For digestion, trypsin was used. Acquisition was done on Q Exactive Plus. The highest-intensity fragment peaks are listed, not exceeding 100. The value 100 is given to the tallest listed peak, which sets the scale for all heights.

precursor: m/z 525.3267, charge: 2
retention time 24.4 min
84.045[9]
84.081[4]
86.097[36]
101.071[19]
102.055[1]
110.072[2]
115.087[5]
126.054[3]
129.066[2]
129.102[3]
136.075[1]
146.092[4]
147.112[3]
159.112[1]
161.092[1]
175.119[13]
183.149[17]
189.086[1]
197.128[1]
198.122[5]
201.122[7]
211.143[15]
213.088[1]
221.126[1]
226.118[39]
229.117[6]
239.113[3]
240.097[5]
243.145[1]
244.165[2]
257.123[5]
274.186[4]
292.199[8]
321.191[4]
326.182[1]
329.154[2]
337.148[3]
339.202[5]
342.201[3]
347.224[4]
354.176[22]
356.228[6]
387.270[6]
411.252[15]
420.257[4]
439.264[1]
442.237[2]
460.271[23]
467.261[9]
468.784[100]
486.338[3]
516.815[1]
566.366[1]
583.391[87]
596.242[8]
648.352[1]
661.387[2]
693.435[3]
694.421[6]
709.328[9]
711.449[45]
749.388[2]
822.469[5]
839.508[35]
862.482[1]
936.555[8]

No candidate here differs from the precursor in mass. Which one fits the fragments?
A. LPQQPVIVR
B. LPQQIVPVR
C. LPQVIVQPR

The peptide is LPQQPVIVR (A).

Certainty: high, 99%
Marked peaks: y8++ (468.784) | y5 (583.391) | y6 (711.449) | int PQ (226.118) | immonium L/I (86.097) | y7 (839.508) | y8-NH3++ (460.271) | int PQQ (354.176) | immonium Q (101.071) | a2 (183.149) | b2 (211.143) | y1 (175.119) | b4 (467.261) | immonium Q-NH3 (84.045) | y5++ (292.199) | y8 (936.555) | y6++ (356.228) | y6-NH3 (694.421) | y3 (387.270) | int PQ-CO (198.122) | int QQ (257.123) | b3 (339.202) | y2 (274.186) | b3-H2O (321.191) | y7++ (420.257) | y4 (486.338) | int PV (197.128) | a4 (439.264) | y5-NH3 (566.366) | parent-NH3++ (516.815)